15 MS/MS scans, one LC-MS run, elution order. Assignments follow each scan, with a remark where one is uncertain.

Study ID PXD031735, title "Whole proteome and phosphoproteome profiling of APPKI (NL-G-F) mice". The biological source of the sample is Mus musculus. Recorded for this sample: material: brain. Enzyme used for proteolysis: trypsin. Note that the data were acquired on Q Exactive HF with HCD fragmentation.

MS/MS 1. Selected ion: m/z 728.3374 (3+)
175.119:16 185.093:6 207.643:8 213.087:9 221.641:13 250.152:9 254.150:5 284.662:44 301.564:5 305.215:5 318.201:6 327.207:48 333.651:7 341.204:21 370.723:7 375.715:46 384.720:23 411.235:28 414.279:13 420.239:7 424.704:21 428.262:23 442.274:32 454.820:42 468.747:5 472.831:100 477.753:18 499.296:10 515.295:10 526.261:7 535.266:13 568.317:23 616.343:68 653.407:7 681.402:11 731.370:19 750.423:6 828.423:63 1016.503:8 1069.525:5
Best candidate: (tmtpro)-HGS(ph)LSADDSTPDTSPGVR [0.99]
Matched intensity: 65%
Bond coverage: 10 of 17
Species: Mus musculus
Observed mass: 2181.990 Da
Residues whose order the peaks leave open: L4-D8, S9-T10, P15-V17
Assignments: 175.119 (y1), 185.093 (int. SP), 213.087 (int. PD), 221.641 (b1++), 250.152 (b2++), 254.150 (int. PGV), 284.662 (b3-H3PO4++), 305.215 (tag ion), 333.651 (b3++), 341.204 (b4-H3PO4++), 384.720 (b5-H3PO4++), 411.235 (y4-NH3), 414.279 (a1), 420.239 (b6-H3PO4++), 424.704 (b5-H2O++), 428.262 (y4), 442.274 (b1), 477.753 (b7-H3PO4++), 499.296 (b2), 515.295 (y5), 535.266 (b8-H3PO4++), 568.317 (b3-H3PO4), 616.343 (y6), 681.402 (b4-H3PO4), 731.370 (y7), 828.423 (y8), 1016.503 (y10), 1069.525 (b8-H3PO4)

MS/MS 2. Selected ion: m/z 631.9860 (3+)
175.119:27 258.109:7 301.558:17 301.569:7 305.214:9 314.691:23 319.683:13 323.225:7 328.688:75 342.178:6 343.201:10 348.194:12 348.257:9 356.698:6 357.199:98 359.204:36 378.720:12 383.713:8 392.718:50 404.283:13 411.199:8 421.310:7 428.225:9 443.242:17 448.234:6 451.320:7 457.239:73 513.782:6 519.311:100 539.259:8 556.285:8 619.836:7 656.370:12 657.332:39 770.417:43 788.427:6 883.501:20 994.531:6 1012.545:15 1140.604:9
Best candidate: (tmtpro)-VDHGAEIITQS(ph)PSR [0.98]
Matched intensity: 82%
Bond coverage: 9 of 13
Species: Mus musculus
Observed mass: 1892.936 Da
Residues whose order the peaks leave open: I8-S11, P12-S13
Assignments: 175.119 (y1), 258.109 (int. GAE), 305.214 (tag ion), 319.683 (b3-H2O++), 328.688 (b3++), 342.178 (y3-NH3), 348.194 (b4-H2O++), 357.199 (b4++), 359.204 (y3), 383.713 (b5-H2O++), 392.718 (b5++), 404.283 (b1), 428.225 (y4-H3PO4), 448.234 (b6-H2O++), 457.239 (b6++), 513.782 (b7++), 519.311 (b2), 556.285 (y5-H3PO4), 656.370 (b3), 657.332 (y6-H3PO4), 770.417 (y7-H3PO4), 883.501 (y8-H3PO4), 1012.545 (y9-H3PO4), 1140.604 (y11-H3PO4)

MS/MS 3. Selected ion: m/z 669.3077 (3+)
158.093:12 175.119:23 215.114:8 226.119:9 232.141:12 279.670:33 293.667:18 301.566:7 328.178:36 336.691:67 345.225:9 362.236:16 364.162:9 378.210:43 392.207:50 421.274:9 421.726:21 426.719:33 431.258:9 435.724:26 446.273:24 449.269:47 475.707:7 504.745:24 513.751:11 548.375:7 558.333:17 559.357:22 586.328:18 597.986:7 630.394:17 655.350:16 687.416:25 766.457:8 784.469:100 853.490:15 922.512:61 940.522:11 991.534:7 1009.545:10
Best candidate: (tmtpro)-GSHS(ph)QSSS(ph)PGALTLGR [0.95]
Matched intensity: 62%
Bond coverage: 11 of 15
Species: Mus musculus
Observed mass: 2004.901 Da
Residues whose order the peaks leave open: S4-S8
Assignments: 158.093 (y1-NH3), 175.119 (y1), 215.114 (y2-NH3), 226.119 (int. PGA), 232.141 (y2), 293.667 (b3++), 328.178 (b4-H3PO4++), 345.225 (y3), 362.236 (b1), 392.207 (b5-H3PO4++), 421.274 (a2), 431.258 (b2-H2O), 435.724 (b6-H3PO4++), 446.273 (y4), 449.269 (b2), 475.707 (b6-H2O++), 558.333 (a3), 559.357 (y5), 586.328 (b3), 630.394 (y6), 655.350 (b4-H3PO4), 687.416 (y7), 766.457 (y8-H2O), 784.469 (y8), 853.490 (y9-H3PO4), 940.522 (y10-H3PO4)

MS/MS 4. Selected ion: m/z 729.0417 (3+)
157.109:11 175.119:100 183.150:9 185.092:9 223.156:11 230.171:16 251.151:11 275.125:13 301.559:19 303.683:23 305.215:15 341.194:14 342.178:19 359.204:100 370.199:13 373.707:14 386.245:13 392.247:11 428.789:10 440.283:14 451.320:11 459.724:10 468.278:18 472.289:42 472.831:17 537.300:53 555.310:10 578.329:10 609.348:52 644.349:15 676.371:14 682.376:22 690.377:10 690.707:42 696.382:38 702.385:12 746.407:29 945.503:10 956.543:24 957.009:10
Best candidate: (tmtpro)-RLS(ph)QIGVENTEENRR [0.55]
Observed mass: 2184.103 Da
Assignments: 157.109 (y1-H2O), 175.119 (y1), 305.215 (tag ion), 386.245 (b4-H3PO4++), 459.724 (y7++), 696.382 (precursor-H3PO4+++), 957.009 (b14-H3PO4++)

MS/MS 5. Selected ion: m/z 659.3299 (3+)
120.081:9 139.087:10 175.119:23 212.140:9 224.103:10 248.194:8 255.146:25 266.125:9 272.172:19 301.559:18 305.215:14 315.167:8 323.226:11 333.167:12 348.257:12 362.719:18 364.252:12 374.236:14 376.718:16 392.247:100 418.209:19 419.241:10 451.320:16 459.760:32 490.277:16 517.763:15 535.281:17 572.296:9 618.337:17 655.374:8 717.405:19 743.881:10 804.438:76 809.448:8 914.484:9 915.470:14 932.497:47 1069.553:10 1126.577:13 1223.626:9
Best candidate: (tmtpro)-SPPS(ph)PGHQSVQAFPR [0.98]
Matched intensity: 69%
Bond coverage: 12 of 14
Species: Mus musculus
Observed mass: 1974.968 Da
Residues whose order the peaks leave open: P2-S4
Assignments: 120.081 (imm(F)), 175.119 (y1), 255.146 (y2-NH3), 266.125 (int. HQ), 272.172 (y2), 305.215 (tag ion), 315.167 (int. QSV), 364.252 (a1), 392.247 (b1), 419.241 (y3), 490.277 (y4), 535.281 (y9++), 618.337 (y5), 655.374 (b4-H3PO4), 717.405 (y6), 743.881 (y14-H3PO4++), 804.438 (y7), 809.448 (b6-H3PO4), 914.484 (y8-H2O), 915.470 (y8-NH3), 932.497 (y8), 1069.553 (y9), 1126.577 (y10), 1223.626 (y11)

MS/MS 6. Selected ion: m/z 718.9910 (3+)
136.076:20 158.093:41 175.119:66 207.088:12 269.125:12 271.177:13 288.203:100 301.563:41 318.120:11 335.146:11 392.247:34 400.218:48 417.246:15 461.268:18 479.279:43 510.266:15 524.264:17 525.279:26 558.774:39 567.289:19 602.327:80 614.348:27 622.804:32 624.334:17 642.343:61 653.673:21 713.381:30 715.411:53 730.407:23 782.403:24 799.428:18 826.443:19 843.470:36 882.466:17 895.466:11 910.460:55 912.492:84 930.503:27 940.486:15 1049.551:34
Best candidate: (tmtpro)-SSYAS(ph)QHS(ph)QLGQELR [0.99]
Matched intensity: 75%
Bond coverage: 10 of 14
Species: Mus musculus
Observed mass: 2153.951 Da
Residues whose order the peaks leave open: S5-S8, G11-Q12
Assignments: 136.076 (imm(Y)), 158.093 (y1-NH3), 175.119 (y1), 271.177 (y2-NH3), 288.203 (y2), 392.247 (b1), 400.218 (y3-NH3), 417.246 (y3), 461.268 (b2-H2O), 479.279 (b2), 524.264 (b7-H3PO4++), 525.279 (y9-H3PO4++), 602.327 (y5), 614.348 (a3), 624.334 (b3-H2O), 642.343 (b3), 713.381 (b4), 715.411 (y6), 782.403 (b5-H3PO4), 826.443 (y7-NH3), 843.470 (y7), 910.460 (b6-H3PO4), 912.492 (y8-H3PO4), 1049.551 (y9-H3PO4)

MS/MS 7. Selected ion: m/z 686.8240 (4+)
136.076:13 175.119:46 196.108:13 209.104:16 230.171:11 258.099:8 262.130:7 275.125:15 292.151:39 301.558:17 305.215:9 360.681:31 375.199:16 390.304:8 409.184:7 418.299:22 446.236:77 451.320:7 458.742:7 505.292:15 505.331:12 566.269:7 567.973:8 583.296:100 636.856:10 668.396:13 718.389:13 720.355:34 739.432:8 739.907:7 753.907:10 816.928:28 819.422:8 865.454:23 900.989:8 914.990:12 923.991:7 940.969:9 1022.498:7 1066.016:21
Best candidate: (tmtpro)-LSYAGGRPPS(ph)YAGS(ph)PVHHAAER [0.95]
Matched intensity: 74%
Bond coverage: 12 of 21
Species: Mus musculus
Observed mass: 2743.267 Da
Residues whose order the peaks leave open: G5-R7, P8-S14, A20-E21
Assignments: 136.076 (imm(Y)), 175.119 (y1), 209.104 (int. HA), 275.125 (int. HH), 292.151 (y5++), 305.215 (tag ion), 360.681 (y6++), 375.199 (y3), 390.304 (a1), 409.184 (int. HAAE), 418.299 (b1), 446.236 (y4), 458.742 (y8++), 505.292 (b7++), 505.331 (b2), 566.269 (y5-NH3), 583.296 (y5), 636.856 (b10-H3PO4++), 668.396 (b3), 718.389 (b11-H3PO4++), 720.355 (y6), 739.432 (b4), 753.907 (b12-H3PO4++), 819.422 (y7)

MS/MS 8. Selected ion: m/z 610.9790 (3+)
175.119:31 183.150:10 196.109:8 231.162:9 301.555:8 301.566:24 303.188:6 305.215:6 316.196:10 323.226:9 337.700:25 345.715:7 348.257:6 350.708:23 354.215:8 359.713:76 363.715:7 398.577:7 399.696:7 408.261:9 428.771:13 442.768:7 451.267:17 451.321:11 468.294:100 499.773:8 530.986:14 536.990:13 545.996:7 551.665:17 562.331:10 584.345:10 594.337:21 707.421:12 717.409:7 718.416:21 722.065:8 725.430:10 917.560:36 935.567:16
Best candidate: (tmtpro)-RSTS(ph)PIIGS(ph)PPVR [0.65]; alternatively (tmtpro)-RS(ph)TSPIIGS(ph)PPVR [0.20]; alternatively (tmtpro)-RST(ph)SPIIGS(ph)PPVR [0.15]
Too few site-determining ions to place the modification firmly.
Species: Mus musculus
Observed mass: 1829.915 Da
Assignments for the first candidate: 175.119 (y1), 231.162 (b1++), 305.215 (tag ion), 316.196 (b3-H2O++), 354.215 (y3-NH3), 359.713 (b4-H3PO4++), 399.696 (b4-H2O++), 451.267 (y4-NH3), 468.294 (y4), 594.337 (y6-H3PO4), 707.421 (y7-H3PO4), 718.416 (b4-H3PO4), 917.560 (y9-H3PO4)

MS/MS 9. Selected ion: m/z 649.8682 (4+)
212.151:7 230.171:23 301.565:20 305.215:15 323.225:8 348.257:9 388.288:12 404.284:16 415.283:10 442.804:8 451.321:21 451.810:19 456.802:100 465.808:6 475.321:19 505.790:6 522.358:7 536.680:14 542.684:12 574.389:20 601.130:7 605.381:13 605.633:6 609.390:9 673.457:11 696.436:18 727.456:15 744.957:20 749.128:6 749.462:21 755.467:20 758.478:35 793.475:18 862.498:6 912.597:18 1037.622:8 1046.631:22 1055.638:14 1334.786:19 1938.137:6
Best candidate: (tmtpro)-VAVVRT(ph)PPK(tmtpro)S(ph)PSASK(tmtpro) [0.99]
Matched intensity: 48%
Bond coverage: 9 of 14
Species: Mus musculus
Observed mass: 2595.444 Da
Residues whose order the peaks leave open: P7-S10, P11-S12, A13-S14
Assignments: 305.215 (tag ion), 404.284 (b1), 415.283 (b5++), 451.321 (y1), 456.802 (b6-H3PO4++), 475.321 (b2), 505.790 (b6++), 574.389 (b3), 609.390 (y3), 673.457 (b4), 696.436 (y8-H3PO4++), 744.957 (y9-H3PO4++), 793.475 (y5), 862.498 (y6-H3PO4), 912.597 (b6-H3PO4)

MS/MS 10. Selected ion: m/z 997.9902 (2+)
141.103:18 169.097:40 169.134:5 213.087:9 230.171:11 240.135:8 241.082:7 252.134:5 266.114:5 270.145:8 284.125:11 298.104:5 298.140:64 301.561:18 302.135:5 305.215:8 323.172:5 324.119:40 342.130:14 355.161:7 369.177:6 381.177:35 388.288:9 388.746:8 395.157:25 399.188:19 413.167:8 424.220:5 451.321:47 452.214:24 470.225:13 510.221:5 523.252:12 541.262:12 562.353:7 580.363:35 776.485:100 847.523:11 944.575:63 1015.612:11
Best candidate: (ac)-S(ph)ETAPAETAAPAPVEK(tmtpro) [0.55]; alternatively (ac)-SET(ph)APAETAAPAPVEK(tmtpro) [0.25]; alternatively (ac)-SETAPAET(ph)AAPAPVEK(tmtpro) [0.15]
Too few site-determining ions to place the modification firmly.
Observed mass: 1993.966 Da
Assignments for the first candidate: 141.103 (int. AP-CO), 169.097 (int. AP), 240.135 (int. APA), 241.082 (b2-H3PO4), 252.134 (int. TAP-H2O), 270.145 (int. TAP), 284.125 (int. ETA-H2O), 298.140 (int. PAE), 302.135 (int. ETA), 305.215 (tag ion), 342.130 (b3-H3PO4), 369.177 (int. APAE), 399.188 (int. ETAP), 413.167 (b4-H3PO4), 451.321 (y1), 470.225 (int. PAETA), 510.221 (b5-H3PO4), 541.262 (int. PAETAA), 562.353 (y2-H2O), 580.363 (y2), 776.485 (y4), 847.523 (y5), 944.575 (y6), 1015.612 (y7)

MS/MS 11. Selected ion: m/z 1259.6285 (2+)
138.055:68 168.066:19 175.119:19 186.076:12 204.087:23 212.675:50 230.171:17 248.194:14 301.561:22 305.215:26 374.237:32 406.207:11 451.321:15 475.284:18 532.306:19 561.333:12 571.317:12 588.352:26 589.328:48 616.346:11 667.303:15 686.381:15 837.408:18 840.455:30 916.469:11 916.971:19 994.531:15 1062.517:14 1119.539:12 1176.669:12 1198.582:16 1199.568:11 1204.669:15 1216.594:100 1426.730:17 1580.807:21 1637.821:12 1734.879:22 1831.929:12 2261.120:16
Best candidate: (tmtpro)-S(ph)TGGPPGPGPLPGPQGLSSSSGSR [0.85]
Matched intensity: 59%
Bond coverage: 12 of 23
Species: Mus musculus
Observed mass: 2517.242 Da
Residues whose order the peaks leave open: S1-G4, P8-G9, P10-L11, P14-Q15, G16-L17, S21-S23
Assignments: 175.119 (y1), 305.215 (tag ion), 406.207 (y4), 475.284 (b2-H3PO4), 532.306 (b3-H3PO4), 589.328 (b4-H3PO4), 667.303 (y7), 686.381 (b5-H3PO4), 837.408 (y9), 840.455 (b7-H3PO4), 916.469 (y20++), 916.971 (y20++ isotope), 994.531 (b9-H3PO4), 1062.517 (y11), 1119.539 (y12), 1198.582 (y13-H2O), 1199.568 (y13-NH3), 1204.669 (b11-H3PO4), 1216.594 (y13), 1426.730 (y15), 1580.807 (y17), 1637.821 (y18), 1734.879 (y19), 1831.929 (y20)

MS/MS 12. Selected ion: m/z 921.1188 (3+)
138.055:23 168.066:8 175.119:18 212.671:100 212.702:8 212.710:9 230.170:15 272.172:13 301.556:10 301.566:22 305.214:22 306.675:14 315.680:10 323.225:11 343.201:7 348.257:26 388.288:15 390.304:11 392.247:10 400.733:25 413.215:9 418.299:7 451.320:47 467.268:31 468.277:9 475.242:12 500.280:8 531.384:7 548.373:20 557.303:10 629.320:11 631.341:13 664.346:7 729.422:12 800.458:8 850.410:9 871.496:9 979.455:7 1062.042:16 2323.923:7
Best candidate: (tmtpro)-SHTVAAQGGINAALGNM(ox)EEDNWR [0.90]
Matched intensity: 25%
Bond coverage: 9 of 22
Species: Mus musculus
Observed mass: 2760.335 Da
Residues whose order the peaks leave open: H2-T3, I10-D20, N21-W22
Assignments: 175.119 (y1), 305.214 (tag ion), 306.675 (b3-H2O++), 315.680 (b3++), 392.247 (b1), 400.733 (b5++), 475.242 (y3), 500.280 (b7++), 557.303 (b9++), 729.422 (b4), 800.458 (b5), 871.496 (b6)

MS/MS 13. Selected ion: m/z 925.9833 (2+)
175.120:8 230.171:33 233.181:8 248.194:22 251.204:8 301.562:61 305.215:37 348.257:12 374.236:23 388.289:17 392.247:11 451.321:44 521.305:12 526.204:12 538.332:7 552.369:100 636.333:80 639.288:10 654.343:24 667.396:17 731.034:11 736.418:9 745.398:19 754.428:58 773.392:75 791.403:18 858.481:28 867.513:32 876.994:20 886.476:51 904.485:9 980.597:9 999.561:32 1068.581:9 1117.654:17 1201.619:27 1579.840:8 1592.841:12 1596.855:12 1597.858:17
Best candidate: (tmtpro)-S(ph)FDHLISDTK(tmtpro) [0.99]
Matched intensity: 61%
Bond coverage: 7 of 9
Species: Mus musculus
Observed mass: 1849.952 Da
Residues whose order the peaks leave open: S1-D3
Assignments: 305.215 (tag ion), 451.321 (y1), 521.305 (b2-H3PO4), 552.369 (y2), 636.333 (b3-H3PO4), 667.396 (y3), 736.418 (y4-H2O), 754.428 (y4), 773.392 (b4-H3PO4), 867.513 (y5), 876.994 (precursor-H3PO4++), 886.476 (b5-H3PO4), 980.597 (y6), 999.561 (b6-H3PO4), 1117.654 (y7), 1201.619 (b8-H3PO4)

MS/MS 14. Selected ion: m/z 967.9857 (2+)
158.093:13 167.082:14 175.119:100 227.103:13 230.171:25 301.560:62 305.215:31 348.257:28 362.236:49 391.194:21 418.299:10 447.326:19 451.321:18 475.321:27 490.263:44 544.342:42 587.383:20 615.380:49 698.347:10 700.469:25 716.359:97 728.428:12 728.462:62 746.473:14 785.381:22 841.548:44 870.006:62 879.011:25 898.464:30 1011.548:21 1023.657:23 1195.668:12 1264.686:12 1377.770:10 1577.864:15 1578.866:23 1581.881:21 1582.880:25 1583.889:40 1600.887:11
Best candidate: (tmtpro)-GIS(ph)ALLLS(ph)PEVTDR [0.99]
Matched intensity: 59%
Bond coverage: 6 of 13
Species: Mus musculus
Observed mass: 1933.957 Da
Residues whose order the peaks leave open: S3-S8, P9-E10, T12-D13
Assignments: 158.093 (y1-NH3), 175.119 (y1), 227.103 (int. PE), 305.215 (tag ion), 362.236 (b1), 391.194 (y3), 447.326 (a2), 475.321 (b2), 490.263 (y4), 544.342 (b3-H3PO4), 615.380 (b4-H3PO4), 698.347 (y6-H2O), 716.359 (y6), 728.462 (b5-H3PO4), 785.381 (y7-H3PO4), 841.548 (b6-H3PO4), 898.464 (y8-H3PO4), 1011.548 (y9-H3PO4), 1195.668 (y11-H3PO4)

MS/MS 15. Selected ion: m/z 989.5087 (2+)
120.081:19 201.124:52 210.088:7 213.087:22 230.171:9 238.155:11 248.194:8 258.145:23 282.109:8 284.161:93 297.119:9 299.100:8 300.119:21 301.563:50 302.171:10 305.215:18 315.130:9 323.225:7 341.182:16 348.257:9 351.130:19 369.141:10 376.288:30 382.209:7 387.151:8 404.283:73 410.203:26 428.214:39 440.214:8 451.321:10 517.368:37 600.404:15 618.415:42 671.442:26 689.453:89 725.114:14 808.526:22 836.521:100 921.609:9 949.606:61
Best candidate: (tmtpro)-VLTAFLPDSSVSGTS(ph)L [0.80]; alternatively (tmtpro)-VLTAFLPDSS(ph)VSGTSL [0.05]; alternatively (tmtpro)-VLTAFLPDS(ph)SVSGTSL [0.05]
Too few site-determining ions to place the modification firmly.
Species: Mus musculus
Observed mass: 1977.003 Da
Assignments for the first candidate: 120.081 (imm(F)), 201.124 (y2-H3PO4), 213.087 (int. PD), 282.109 (int. PDS-H2O), 299.100 (y2), 300.119 (int. PDS), 302.171 (y3-H3PO4), 305.215 (tag ion), 376.288 (a1), 387.151 (int. PDSS), 404.283 (b1), 517.368 (b2), 600.404 (b3-H2O), 618.415 (b3), 671.442 (b4-H2O), 689.453 (b4), 808.526 (a5), 836.521 (b5), 921.609 (a6), 949.606 (b6)